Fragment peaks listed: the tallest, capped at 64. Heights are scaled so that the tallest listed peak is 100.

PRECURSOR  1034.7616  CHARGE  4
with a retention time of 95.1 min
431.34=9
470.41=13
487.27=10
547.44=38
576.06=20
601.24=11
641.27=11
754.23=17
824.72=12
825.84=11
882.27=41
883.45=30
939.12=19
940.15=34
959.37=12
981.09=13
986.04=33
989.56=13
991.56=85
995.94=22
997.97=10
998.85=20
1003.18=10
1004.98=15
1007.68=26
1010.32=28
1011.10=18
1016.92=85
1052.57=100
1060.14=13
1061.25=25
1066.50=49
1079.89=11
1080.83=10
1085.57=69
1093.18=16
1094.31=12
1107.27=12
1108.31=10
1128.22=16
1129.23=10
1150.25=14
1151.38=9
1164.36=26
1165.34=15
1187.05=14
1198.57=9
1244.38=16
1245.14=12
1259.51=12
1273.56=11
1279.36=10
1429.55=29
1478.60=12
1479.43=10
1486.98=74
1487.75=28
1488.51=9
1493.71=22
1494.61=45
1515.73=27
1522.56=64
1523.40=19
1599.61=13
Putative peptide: (+229.16)-AGEPGLQGPAGPP(+15.99)GEK(+229.16)GEPGDDGPSGAEGPP(+15.99)GPQGLAGQR
Probability: 0.60
Precursor neutral mass: 4135.017 Da
Assigned peaks: b3 = 487.27; y11++ = 547.44; y6 = 601.24; b5 = 641.27; b6 = 754.23; y18++ = 824.72; b7 = 882.27; y20++ = 940.15; y29+++ = 991.56; y22++ = 1016.92; b18++ = 1052.57; y32+++ = 1066.50; y33+++ = 1085.57; y11 = 1093.18; y11 M+1 = 1094.31; b10 = 1107.27; b10 M+1 = 1108.31; y34+++ = 1128.22; y12 = 1150.25; y12 M+1 = 1151.38; b11 = 1164.36; b11 M+1 = 1165.34; b21++ = 1187.05; b22++ or b12-NH3 = 1244.38; y13 = 1279.36; y29++ = 1486.98; b28++ = 1493.71; y16 = 1494.61; b29++ = 1522.56; y32++ = 1599.61

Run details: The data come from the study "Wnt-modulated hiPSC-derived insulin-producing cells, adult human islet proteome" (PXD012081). Sampled organism(s): Homo sapiens. Digestion of the proteins employed trypsin. Peptides were fragmented with CID and the spectra were recorded on Orbitrap Fusion. Fragment tolerance: 0.5 m/z.